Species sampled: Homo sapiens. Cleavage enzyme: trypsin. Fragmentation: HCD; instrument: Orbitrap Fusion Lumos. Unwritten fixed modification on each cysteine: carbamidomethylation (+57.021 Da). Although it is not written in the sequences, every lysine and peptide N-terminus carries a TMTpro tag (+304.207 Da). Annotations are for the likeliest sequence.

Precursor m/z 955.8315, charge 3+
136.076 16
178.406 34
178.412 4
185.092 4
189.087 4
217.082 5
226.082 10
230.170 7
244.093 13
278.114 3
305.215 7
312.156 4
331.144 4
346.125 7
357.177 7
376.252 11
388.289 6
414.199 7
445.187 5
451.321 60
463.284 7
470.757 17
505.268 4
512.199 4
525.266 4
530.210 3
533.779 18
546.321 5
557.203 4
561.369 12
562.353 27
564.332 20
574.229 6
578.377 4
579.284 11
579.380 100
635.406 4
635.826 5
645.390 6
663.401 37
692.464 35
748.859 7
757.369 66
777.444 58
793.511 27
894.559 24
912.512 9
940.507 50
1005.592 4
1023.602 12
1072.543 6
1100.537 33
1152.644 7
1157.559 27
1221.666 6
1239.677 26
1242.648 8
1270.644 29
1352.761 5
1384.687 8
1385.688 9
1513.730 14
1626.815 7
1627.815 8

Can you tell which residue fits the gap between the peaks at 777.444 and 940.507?
Between the peaks lies a gap of 163.063, matching tyrosine (Y), for which the residue mass is 163.063.

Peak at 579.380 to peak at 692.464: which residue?
Observed difference: 113.084. Matching residue: leucine or isoleucine (L/I). Residue mass: 113.084.

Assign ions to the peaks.
ion	m/z
y1	451.321
y2	579.380
y3	692.464
y4	793.511
y5	894.559
y6	1023.602
y7	1152.644
y8	1239.677
y9	1352.761
b1	376.252
b2	463.284
b3	564.332
b4	663.401
b5	777.444
b6	940.507
b7	1100.537
b8	1157.559
b9	1270.644
b10	1384.687
b11	1513.730
b12	1626.815
y2-H2O	561.369
y2-NH3	562.353
y6-H2O	1005.592
y8-H2O	1221.666
b3-H2O	546.321
b4-H2O	645.390
a4	635.406
a6	912.512
a7	1072.543
a9	1242.648
internal ST	189.087
internal SE	217.082
internal NE-H2O	226.082
internal NE	244.093
internal NY	278.114
internal CGL	331.144
internal SEE	346.125
internal LNE	357.177
internal GLNE	414.199
internal CGLN	445.187
Y immonium	136.076
intact tag	305.215
b10 isotope	1385.688
b12 isotope	1627.815

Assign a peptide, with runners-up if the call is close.
ASTVNYCGLNEISEETTIQK
Estimated confidence: 99%

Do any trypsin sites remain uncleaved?
No missed cleavages.